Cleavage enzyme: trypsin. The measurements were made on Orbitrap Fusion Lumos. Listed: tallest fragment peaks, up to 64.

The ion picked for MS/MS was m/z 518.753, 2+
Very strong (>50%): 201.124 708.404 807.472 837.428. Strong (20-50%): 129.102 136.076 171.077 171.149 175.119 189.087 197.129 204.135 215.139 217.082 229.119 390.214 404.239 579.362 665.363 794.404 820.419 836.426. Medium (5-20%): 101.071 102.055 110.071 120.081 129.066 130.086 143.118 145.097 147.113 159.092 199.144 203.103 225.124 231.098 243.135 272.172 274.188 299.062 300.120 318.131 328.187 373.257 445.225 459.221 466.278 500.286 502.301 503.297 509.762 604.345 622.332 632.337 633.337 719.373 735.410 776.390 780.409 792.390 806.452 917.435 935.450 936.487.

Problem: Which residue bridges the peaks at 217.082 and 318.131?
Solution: Measured gap 101.049 versus residue mass 101.048: a match to threonine (T).

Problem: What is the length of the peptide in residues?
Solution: 9 amino acid residues.

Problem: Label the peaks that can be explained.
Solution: [(129.102, "y1-H2O"), (130.086, "y1-NH3"), (147.113, "y1"), (159.092, "immonium W"), (189.087, "a2"), (204.135, "y2"), (217.082, "b2"), (300.120, "b3-H2O"), (318.131, "b3"), (390.214, "y3"), (459.221, "y8-H2O²⁺"), (503.297, "y4"), (604.345, "y5"), (719.373, "y6"), (820.419, "y7"), (917.435, "y8-H2O"), (935.450, "y8")]

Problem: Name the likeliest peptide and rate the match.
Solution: TN[+0.9840]TDTIWGK
Posterior probability: 0.99
Other candidates: n/a

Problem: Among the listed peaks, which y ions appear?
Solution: y1, y2, y3, y4, y5, y6, y7 and y8.

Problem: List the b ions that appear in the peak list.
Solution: b2 and b3.

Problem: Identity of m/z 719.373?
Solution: The ion y6 accounts for m/z 719.373: the last 6 residues (DTIWGK), charge 1+.

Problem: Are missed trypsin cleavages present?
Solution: There are none.